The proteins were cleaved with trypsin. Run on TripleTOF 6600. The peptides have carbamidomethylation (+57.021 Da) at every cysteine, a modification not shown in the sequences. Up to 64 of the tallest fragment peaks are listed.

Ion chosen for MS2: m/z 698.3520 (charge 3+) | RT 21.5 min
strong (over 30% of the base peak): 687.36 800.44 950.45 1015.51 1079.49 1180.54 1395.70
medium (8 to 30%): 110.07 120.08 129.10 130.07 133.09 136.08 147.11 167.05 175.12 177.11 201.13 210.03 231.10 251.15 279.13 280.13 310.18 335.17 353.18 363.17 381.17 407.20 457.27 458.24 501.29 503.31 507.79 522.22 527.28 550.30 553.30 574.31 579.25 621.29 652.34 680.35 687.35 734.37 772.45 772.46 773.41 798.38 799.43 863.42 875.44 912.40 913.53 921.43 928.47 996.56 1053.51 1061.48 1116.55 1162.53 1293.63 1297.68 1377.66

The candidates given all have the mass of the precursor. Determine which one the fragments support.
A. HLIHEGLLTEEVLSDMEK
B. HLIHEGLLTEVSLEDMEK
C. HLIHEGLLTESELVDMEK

C, peptide HLIHEGLLTESELVDMEK.

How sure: highly likely
Matched peaks: y1 = 147.11, y3 = 407.20, y4 = 522.22, y5 = 621.29, y6 = 734.37, y7 = 863.42, y8 = 950.45, y9 = 1079.49, y10 = 1180.54, y11 = 1293.63, b2 = 251.15, b4 = 501.29, b6 = 687.35, b7 = 800.44, b8 = 913.53, b8++ = 457.27, b9++ = 507.79, b12++ = 680.35, y1-H2O = 129.10, y2-NH3++ = 130.07, y9-H2O = 1061.48, y10-H2O = 1162.53, b6-H2O++ = 335.17, b9-H2O = 996.56, a7 = 772.45, internal-TE = 231.10, immonium H = 110.07